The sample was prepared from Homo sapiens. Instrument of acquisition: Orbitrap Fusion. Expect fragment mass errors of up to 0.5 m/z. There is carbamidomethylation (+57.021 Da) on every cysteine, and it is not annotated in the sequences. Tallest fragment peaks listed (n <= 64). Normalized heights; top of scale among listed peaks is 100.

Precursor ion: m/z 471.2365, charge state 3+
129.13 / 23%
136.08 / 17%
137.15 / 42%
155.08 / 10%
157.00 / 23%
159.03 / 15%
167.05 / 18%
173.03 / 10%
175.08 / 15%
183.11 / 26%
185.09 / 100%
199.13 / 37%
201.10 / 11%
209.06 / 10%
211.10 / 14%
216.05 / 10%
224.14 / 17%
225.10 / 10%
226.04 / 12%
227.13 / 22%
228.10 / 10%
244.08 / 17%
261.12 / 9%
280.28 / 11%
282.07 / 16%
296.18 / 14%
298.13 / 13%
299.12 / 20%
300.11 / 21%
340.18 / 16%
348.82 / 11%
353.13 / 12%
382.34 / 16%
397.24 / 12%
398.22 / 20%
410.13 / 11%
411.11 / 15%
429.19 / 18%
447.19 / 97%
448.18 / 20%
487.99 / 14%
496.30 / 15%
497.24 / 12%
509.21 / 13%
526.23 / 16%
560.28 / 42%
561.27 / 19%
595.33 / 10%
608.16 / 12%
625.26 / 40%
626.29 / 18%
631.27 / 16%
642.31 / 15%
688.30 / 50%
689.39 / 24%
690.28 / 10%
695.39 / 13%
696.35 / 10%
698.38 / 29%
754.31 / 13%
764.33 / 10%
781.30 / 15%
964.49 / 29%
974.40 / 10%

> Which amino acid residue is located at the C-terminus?
Arginine (R).

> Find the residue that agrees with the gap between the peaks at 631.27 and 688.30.
The two peaks differ by 57.03; this matches glycine (G), residue mass 57.02.

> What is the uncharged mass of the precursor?
Computed: 1410.688 Da. Method: (m/z − 1.00728) × 3.

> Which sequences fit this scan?
* NSAHSAGVGAIFDR(+10) (high, 99%)

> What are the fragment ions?
185.09 -> y1 | 300.11 -> y2 | 447.19 -> y3 | 560.28 -> y4 | 631.27 -> y5 | 688.30 -> y6 | 137.15 -> b3²⁺ | 410.13 -> b4 | 625.26 -> b7 | 781.30 -> b9 | 167.05 -> y1-H2O | 282.07 -> y2-H2O | 429.19 -> y3-H2O | 448.18 -> y3 13C | 561.27 -> y4 13C | 626.29 -> b7 13C | 689.39 -> y6 13C

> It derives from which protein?
Retinoic acid receptor RXR-beta (RXRB, P28702), residues 406 to 419 (shared; other genes: 1).

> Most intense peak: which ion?
That's y1 at m/z 185.09, in other words the last residue (R), charge 1+.

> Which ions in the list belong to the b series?
b3, b4, b7 and b9.